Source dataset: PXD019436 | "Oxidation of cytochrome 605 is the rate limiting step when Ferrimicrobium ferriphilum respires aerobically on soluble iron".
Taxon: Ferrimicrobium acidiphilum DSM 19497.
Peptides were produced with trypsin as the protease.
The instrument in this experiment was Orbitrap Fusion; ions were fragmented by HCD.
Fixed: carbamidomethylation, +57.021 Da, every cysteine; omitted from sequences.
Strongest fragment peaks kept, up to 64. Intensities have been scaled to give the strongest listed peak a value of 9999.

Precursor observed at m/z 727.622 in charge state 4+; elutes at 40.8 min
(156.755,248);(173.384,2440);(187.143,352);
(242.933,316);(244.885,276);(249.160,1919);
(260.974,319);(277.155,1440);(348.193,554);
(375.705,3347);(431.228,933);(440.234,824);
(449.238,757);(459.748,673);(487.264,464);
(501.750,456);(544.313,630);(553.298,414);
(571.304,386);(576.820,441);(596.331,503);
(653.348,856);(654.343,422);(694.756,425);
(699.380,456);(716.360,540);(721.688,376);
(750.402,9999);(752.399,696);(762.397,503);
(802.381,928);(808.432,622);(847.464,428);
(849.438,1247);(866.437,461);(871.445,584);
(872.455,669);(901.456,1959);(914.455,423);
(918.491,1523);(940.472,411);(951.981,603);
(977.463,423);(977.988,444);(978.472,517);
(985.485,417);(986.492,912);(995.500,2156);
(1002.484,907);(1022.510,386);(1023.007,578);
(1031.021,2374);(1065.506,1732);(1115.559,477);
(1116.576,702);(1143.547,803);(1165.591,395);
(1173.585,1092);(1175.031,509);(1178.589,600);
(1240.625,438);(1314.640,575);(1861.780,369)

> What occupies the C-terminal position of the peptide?
R, that is, arginine.

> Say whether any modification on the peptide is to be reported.
No, nothing to report.

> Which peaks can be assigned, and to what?
440.23 y4 | 596.33 y6 +GV | 653.35 y7 +G | 750.40 y8 +P | 375.71 y8^2 | 459.75 y10^2 +PA | 699.38 y14^2 | 808.43 y16^2 +AF | 901.46 y18^2 +AD | 951.98 y19^2 +T | 1031.02 y21^2 +AS | 1173.59 y24^2 +DGI | 277.16 b2 +IY | 348.19 b3 +A | 449.24 b4 +T | 847.46 b8 | 918.49 b9 +A | 995.50 b19^2 | 1022.51 y21-NH3^2 | 431.23 b4-H2O | 544.31 b5-H2O | 716.36 b7-H2O | 986.49 b19-H2O^2 | 249.16 a2 | 1023.01 y21-NH3^2 M+1

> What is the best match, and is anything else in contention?
IYATIDGIASTADAFHITQPAPGGVGAHR, high
Probably co-isolated: MRDLLNQMLSESTGQTVEK, 3+, precursor 727.36. Ions: 762.40 y7 | 871.45 b7 | 978.47 y9 | 1002.48 b8 | 1065.51 y10 | 1178.59 y11